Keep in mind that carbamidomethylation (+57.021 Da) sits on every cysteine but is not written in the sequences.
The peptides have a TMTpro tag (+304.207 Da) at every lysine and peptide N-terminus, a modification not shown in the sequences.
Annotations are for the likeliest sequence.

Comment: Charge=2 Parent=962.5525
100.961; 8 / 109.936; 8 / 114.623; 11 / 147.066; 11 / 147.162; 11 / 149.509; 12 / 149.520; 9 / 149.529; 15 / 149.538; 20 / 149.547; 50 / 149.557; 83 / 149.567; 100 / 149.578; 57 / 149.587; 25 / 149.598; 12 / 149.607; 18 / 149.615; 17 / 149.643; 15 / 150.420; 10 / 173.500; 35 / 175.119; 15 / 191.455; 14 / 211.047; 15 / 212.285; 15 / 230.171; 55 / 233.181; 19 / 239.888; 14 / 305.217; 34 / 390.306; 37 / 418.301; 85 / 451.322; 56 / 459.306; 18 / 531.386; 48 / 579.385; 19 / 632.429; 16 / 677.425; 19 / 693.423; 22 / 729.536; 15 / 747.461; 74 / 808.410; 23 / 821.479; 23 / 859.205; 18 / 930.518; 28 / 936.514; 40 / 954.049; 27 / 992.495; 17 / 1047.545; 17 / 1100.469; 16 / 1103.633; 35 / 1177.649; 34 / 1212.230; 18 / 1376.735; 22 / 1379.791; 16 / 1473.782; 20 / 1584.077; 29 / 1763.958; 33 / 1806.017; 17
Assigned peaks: 305.22 is cleaved tag, 390.31 is a1, 418.30 is b1, 451.32 is y1, 531.39 is b2, 579.39 is y2, 632.43 is b3, 693.42 is y3, 747.46 is b4, 821.48 is y4, 936.51 is y5, 954.05 is prec-NH3^2, 1047.55 is y6-NH3, 1103.63 is b7, 1177.65 is y7, 1473.78 is b10
Likeliest peptide: LITDLQDQNQK, firm
Calculated mass: 1923.0922 Da | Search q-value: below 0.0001 | Protein: Kinesin-1 heavy chain (Kif5b, Q61768)

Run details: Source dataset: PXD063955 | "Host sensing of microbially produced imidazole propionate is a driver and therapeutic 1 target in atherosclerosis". The sample originates from Mus musculus. Digest: trypsin. MS instrument: Orbitrap Fusion | fragmentation: HCD.